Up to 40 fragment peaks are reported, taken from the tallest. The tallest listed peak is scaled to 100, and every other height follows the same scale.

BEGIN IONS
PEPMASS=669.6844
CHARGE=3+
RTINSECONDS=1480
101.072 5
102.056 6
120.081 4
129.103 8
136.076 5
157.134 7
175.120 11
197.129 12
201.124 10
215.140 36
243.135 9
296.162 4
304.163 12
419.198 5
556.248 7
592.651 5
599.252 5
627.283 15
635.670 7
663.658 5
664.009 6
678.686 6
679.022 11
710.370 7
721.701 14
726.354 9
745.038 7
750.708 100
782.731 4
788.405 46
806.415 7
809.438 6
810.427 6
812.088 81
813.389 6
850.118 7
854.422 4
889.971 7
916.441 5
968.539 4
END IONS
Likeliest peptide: EVLDRLIENAQVAHDER
Assignment confidence: 0.99
PTMs: none
Elemental formula: C84H139N27O30
Calculated mass: 2006.0181 Da
Error: +6.6 ppm
Bond coverage: 8 of 16
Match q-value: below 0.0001
Protein: Fumarate hydratase (DEACI_0125, A0A8S0W653)
Protein positions: 46-62
Taxon: Acididesulfobacillus acetoxydans
Observed mass: 2006.031 Da
Fragment assignments: 175.12 y1 | 304.16 y2 | 556.25 y4 | 627.28 y5 | 726.35 y6 | 854.42 y7 | 889.97 y15²⁺ | 968.54 b8 | 419.20 y7-NH3²⁺ | 102.06 a1 | 201.12 a2 | 664.01 prec-NH3³⁺ | 101.07 immonium Q

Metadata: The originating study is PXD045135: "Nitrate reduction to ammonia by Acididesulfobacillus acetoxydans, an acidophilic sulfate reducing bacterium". organism=Acididesulfobacillus acetoxydans. Sample conditions: strain: DSM 29876; material: cells; medium: anoxic basal medium with glycerol and yeast extract; time: mid-exponential phase; treatment: nitrate as electron acceptor (20 mM nitrate). The protease here was trypsin. Mass spectrometer Orbitrap Exploris 480, fragmentation HCD.